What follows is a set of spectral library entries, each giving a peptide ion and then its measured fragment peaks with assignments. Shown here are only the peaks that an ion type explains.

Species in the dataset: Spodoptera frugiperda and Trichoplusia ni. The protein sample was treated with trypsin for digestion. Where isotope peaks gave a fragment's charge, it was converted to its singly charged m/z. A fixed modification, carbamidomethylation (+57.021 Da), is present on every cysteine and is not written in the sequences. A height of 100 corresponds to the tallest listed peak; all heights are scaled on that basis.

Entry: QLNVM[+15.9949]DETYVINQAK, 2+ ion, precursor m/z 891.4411
214.155[97](a2)  225.124[41](b2-NH3)
242.151[30](b2)  338.183[34](b3-H2O)
339.166[95](b3-NH3)  438.232[25](b4-NH3)
460.253[100](y4)  573.337[78](y5)
672.407[36](y6)  936.516[37](y8)
1180.583[75](y10)  1263.624[36](y11-CH4SO)
1327.623[39](y11)
How sure: high

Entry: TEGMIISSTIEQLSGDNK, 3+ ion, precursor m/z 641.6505
129.102[14](y1-H2O)  203.102[24](a2)
231.098[18](b2)  261.155[26](y2)
288.119[22](b3)  302.156[14](int. GMI)
433.206[47](y4)  520.237[100](y5)
532.245[23](b5)  633.324[42](y6)
744.358[15](y7-NH3)  872.418[17](y8-H2O)
890.417[61](y8)  1003.505[16](y9)
How sure: high

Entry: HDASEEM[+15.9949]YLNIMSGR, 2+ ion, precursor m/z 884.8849
253.092[100](b2)  306.122[24](b3-H2O)
319.171[12](y3)  324.128[10](b3)
450.213[8](y4)  669.252[17](b6)
677.344[12](y6)  760.308[12](b13-H2O²⁺)
953.481[14](y8)  1036.529[39](y9-CH4SO)
1165.568[13](y10-CH4SO)  1294.611[12](y11-CH4SO)
1358.613[10](y11)  1381.641[47](y12-CH4SO)
1516.672[17](y13)  1631.725[16](y14)
How sure: high